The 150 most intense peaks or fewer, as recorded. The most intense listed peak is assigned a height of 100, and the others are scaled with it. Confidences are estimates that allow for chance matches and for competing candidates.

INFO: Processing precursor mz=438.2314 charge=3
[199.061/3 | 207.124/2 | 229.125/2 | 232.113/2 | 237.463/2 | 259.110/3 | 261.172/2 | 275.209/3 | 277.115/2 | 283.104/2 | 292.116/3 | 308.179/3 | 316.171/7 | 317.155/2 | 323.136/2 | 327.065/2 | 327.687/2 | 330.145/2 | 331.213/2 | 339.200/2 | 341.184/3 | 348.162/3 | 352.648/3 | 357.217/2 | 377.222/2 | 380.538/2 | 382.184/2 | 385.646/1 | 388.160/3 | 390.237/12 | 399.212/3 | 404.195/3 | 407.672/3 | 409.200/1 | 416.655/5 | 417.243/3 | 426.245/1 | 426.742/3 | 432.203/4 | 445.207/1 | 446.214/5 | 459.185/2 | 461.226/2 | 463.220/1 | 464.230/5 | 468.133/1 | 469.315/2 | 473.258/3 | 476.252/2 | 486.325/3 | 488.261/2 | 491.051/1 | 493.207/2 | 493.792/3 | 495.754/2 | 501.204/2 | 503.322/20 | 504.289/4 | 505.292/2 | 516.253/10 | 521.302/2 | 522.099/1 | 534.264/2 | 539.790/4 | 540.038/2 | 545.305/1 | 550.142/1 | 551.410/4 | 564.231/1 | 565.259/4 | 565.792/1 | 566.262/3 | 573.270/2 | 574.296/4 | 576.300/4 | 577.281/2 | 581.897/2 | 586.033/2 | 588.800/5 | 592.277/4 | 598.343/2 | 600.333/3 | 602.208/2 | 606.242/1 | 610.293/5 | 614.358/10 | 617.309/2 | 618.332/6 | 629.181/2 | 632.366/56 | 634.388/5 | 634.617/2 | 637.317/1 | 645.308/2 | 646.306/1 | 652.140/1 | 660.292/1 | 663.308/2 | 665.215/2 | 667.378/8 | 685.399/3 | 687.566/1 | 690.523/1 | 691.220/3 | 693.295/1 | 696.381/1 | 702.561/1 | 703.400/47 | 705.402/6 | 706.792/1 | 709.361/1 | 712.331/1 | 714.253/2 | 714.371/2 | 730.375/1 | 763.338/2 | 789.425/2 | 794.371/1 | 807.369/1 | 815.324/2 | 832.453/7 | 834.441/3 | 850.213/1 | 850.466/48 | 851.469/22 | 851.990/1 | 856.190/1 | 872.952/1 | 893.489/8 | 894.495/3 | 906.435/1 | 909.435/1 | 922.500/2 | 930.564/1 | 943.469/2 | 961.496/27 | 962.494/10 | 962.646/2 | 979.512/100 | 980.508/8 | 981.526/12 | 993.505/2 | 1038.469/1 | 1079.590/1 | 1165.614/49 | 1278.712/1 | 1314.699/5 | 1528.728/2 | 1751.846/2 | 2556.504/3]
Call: FSVEFAQ[+0.9840]LDKK
Confidence: very high
Calculated mass: 1311.6711 Da; Cleavages seen: 9 of 10; Neutral mass: 1311.672 Da
Peak identities:
275.209 → y2+
316.171 → b3-H2O+
357.217 → LDK internal
390.237 → y3+
445.207 → b4-H2O+
463.220 → b4+
503.322 → y4+
539.790 → y9++
592.277 → b5-H2O+
610.293 → b5+
614.358 → y5-H2O+
632.366 → y5+
663.308 → b6-H2O+
685.399 → y6-H2O+
703.400 → y6+
832.453 → y7-H2O+
850.466 → y7+
851.469 → y7+ isotope
906.435 → b8-NH3+
961.496 → y8-H2O+
962.494 → y8-H2O+ isotope
979.512 → y8+
980.508 → y8+ isotope
1038.469 → b9+
1165.614 → y10+

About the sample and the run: The sample comes from Phytophthora nicotianae. Conditions of this sample: material: zoospore flagella membrane fraction; time: zoospore stage; medium: V8 liquid medium, then 2% water agar for 7 days, zoospores released in water; extract: membrane-enriched (Mem-PER), SDS-PAGE gel band in-gel tryptic digest. The protease here was trypsin. Measurements were performed with timsTOF Pro as the instrument.